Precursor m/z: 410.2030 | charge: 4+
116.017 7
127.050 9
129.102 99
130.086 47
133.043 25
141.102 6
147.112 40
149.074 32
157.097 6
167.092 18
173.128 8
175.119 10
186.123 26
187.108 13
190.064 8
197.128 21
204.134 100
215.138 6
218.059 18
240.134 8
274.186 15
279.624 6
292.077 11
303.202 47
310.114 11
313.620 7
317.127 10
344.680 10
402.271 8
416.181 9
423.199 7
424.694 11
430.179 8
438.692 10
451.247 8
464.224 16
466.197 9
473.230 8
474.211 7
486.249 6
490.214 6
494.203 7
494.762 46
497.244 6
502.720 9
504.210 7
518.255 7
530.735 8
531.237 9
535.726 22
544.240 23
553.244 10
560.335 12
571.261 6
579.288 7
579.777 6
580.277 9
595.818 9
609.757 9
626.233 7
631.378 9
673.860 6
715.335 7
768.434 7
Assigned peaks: y1-H2O at 129.102, y1-NH3 at 130.086, immonium C(cam) at 133.043, y1 at 147.112, y2-H2O at 186.123, y2-NH3 at 187.108, y2 at 204.134, b2 at 292.077, y3 at 303.202, internal C(+57.02)GV at 317.127, y4 at 402.271, internal DH(+57.02)I at 423.199, b8^2 at 504.210, y6 at 560.335, y11^2 at 595.818, b11-H2O^2 at 609.757, y7 at 631.378, y13^2 at 673.860, y8 at 768.434
What it could be:
1) MC(+57.02)GVDH(+57.02)IHAGTVVGK: uncertain, 45%
2) MC(+57.02)GVD(+57.02)HIHAGTVVGK: outside chance, 20%
3) MC(+57.02)GVDHIH(+57.02)AGTVVGK: outside chance, 5%
4) something unlisted: outside chance, 30%
Observed mass: 1636.783 Da

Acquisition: This one is from Phaeodactylum tricornutum. Experimental condition: material: cells. Cleaved with trypsin. The peptides were measured on Q Exactive Plus.